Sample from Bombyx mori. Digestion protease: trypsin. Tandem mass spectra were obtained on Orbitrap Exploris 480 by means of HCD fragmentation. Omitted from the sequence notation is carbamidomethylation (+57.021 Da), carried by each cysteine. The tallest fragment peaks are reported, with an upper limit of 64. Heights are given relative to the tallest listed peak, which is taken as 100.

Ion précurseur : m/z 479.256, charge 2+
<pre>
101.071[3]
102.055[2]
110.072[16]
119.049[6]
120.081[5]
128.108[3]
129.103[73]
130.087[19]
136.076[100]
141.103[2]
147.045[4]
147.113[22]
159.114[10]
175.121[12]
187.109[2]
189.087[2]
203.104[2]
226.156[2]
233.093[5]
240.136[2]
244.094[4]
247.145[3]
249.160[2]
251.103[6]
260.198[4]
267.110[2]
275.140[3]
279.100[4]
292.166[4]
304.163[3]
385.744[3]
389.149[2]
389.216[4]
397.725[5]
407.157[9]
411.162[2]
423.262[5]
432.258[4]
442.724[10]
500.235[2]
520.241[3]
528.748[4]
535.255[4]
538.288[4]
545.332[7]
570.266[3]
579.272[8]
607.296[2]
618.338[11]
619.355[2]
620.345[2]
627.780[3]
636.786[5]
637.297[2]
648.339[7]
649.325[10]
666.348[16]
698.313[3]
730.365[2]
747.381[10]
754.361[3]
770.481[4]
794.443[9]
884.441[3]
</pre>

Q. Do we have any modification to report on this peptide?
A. None to report.

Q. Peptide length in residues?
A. Peptide length = 7 residues.

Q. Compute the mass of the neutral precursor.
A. A neutral mass of 956.497 Da follows from (m/z − 1.00728) × 2.

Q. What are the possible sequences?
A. YKQDYIK (0.99)

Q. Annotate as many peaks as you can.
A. 101.07 = imm. Q, 129.10 = y1-H2O, 130.09 = y1-NH3, 136.08 = imm. Y, 147.11 = y1, 244.09 = internal QD, 260.20 = y2, 275.14 = b2-NH3, 292.17 = b2, 389.22 = y6-NH3++, 397.73 = y6++, 407.16 = internal QDY, 423.26 = y3, 520.24 = internal QDYI, 535.26 = b4, 538.29 = y4, 648.34 = y5-H2O, 649.33 = y5-NH3, 666.35 = y5, 698.31 = b5, 794.44 = y6
Probable co-eluting peptide: YDTGDHEWKER [z=3] - 175.12 = y1, 279.10 = b2, 304.16 = y2, 432.26 = y3, 618.34 = y4, 747.38 = y5, 884.44 = y6